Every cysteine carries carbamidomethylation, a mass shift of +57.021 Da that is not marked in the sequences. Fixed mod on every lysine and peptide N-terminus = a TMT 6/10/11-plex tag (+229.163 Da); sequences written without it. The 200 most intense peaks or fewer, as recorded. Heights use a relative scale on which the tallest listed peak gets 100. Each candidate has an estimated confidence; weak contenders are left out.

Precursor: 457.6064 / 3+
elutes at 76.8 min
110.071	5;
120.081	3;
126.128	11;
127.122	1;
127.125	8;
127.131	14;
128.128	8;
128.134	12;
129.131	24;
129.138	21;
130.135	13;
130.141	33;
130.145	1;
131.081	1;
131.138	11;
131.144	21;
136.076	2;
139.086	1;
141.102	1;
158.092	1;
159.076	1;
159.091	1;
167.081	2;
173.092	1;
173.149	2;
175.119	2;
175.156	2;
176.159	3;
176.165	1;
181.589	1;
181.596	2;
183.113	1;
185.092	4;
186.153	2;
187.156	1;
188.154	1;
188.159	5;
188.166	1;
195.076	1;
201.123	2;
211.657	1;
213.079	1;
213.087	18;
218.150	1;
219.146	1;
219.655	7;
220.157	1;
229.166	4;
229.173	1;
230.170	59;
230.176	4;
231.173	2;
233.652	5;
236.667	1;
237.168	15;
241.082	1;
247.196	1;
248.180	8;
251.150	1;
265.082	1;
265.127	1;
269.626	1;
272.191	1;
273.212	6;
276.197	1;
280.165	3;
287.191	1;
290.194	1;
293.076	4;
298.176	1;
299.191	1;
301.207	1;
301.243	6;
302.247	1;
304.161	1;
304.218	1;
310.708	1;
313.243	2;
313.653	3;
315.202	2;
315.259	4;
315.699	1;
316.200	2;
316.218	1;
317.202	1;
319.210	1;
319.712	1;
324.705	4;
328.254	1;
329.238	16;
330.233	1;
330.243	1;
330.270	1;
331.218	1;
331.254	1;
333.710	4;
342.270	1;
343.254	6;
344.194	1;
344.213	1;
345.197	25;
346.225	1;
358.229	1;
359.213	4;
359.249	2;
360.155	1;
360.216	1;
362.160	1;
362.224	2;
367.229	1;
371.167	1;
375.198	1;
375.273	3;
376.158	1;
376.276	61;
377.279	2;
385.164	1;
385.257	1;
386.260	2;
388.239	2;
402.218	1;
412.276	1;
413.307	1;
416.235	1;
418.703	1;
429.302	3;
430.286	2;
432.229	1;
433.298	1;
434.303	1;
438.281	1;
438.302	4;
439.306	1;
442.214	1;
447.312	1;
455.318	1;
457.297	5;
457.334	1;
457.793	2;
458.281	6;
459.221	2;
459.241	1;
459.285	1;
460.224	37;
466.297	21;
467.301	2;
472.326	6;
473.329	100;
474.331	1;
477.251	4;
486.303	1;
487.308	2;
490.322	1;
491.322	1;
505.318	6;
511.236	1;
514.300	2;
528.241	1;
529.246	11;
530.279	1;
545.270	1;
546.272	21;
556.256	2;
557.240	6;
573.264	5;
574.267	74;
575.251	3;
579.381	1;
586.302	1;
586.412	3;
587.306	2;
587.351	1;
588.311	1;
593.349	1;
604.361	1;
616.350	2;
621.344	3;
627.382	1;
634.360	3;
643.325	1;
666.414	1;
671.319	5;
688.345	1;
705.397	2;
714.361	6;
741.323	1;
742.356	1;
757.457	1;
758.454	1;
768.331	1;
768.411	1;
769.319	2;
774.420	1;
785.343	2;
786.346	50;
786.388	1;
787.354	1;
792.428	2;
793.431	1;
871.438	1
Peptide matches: {"VHLSAEEK": 0.99}
PTMs: only the fixed ones
Error: +0.2 ppm
Bond coverage: 7 of 7
Order not fixed by the main ion series: none
Marked peaks:
110.071 → H immonium
126.128 → tag reporter
127.122 → tag reporter
127.125 → tag reporter
127.131 → tag reporter
128.128 → tag reporter
128.134 → tag reporter
129.131 → tag reporter
129.138 → tag reporter
130.135 → tag reporter
130.141 → tag reporter
130.145 → tag reporter
131.138 → tag reporter
131.144 → tag reporter
230.170 → whole tag
231.173 → whole tag isotope
233.652 → b2++
290.194 → b3++
301.243 → a1
302.247 → a1 isotope
324.705 → b4-H2O++
329.238 → b1
330.243 → b1 isotope
333.710 → b4++
344.194 → y4-H2O++
359.249 → y1-NH3
376.276 → y1
377.279 → y1 isotope
438.302 → a2
439.306 → a2 isotope
466.297 → b2
467.301 → b2 isotope
487.308 → y2-H2O
505.318 → y2
579.381 → b3
616.350 → y3-H2O
634.360 → y3
666.414 → b4
705.397 → y4
774.420 → y5-H2O
792.428 → y5
793.431 → y5 isotope

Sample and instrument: The sample is from Sus scrofa domesticus. Proteolysis was carried out with trypsin. How were the spectra acquired? On Orbitrap Fusion Lumos, using HCD.